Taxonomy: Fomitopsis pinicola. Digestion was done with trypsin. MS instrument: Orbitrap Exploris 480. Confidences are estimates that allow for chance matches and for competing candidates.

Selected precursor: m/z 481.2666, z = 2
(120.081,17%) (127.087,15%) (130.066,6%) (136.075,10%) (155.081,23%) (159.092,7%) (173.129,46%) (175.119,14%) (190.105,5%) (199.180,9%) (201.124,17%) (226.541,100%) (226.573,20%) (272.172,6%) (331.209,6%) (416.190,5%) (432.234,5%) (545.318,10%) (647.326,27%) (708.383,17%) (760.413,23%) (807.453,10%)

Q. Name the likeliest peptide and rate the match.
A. GPVYLWAR
P(correct): 0.99

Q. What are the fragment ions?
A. {"a2": 127.087, "imm. Y": 136.075, "b2": 155.081, "imm. W": 159.092, "y1": 175.119, "y3": 432.234, "y4": 545.318, "y5": 708.383, "y6": 807.453}

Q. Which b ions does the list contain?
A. b2.

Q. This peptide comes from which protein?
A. Thiamin diphosphate-binding protein (DAEQUDRAFT_669248, A0A165QJE0, Daedalea quercina), residues 200 to 207; number of other genes with the same peptide: 2.